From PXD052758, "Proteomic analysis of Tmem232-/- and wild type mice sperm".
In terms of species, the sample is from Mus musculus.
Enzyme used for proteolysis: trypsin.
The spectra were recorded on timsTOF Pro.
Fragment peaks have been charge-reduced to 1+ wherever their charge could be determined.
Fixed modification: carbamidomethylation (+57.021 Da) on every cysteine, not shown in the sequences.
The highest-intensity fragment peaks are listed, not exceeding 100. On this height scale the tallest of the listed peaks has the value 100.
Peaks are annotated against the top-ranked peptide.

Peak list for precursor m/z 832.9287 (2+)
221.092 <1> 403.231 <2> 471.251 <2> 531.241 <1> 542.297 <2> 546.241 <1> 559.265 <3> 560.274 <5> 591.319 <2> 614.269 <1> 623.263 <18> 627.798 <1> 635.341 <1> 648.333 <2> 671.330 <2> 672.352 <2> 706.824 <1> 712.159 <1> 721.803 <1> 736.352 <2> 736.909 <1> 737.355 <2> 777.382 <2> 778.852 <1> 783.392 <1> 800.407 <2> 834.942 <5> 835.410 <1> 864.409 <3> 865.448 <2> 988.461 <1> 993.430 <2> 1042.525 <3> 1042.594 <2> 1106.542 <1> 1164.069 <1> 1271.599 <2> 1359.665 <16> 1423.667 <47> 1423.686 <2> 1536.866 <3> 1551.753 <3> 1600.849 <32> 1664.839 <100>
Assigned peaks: {"623.263": "y5", "736.352": "y6 +L", "864.409": "y7 +Q", "993.430": "y8 +E", "1106.542": "y9 +L", "1423.667": "y12 +PGY", "1551.753": "y13 +K", "1042.594": "b9", "672.352": "b12++ +PGM[+15.9949]", "559.265": "y5-CH4SO", "800.407": "y7-CH4SO", "1359.665": "y12-CH4SO", "542.297": "b5-NH3", "737.355": "b13-NH3++", "1664.839": "prec", "560.274": "int(PGYLE)"}
ID: LKPGYLEQLPGM[+15.9949]M[+15.9949]R
Probability: 98%
Error: +0.2 ppm
Source protein: Glutathione S-transferase Mu 7 (Gstm7, Q80W21)
Location: 123-136
Protein's organism: Mus musculus
Precursor neutral mass: 1663.843 Da
Residues the ladder does not order: P3-Y5, P10-M12, M13-R14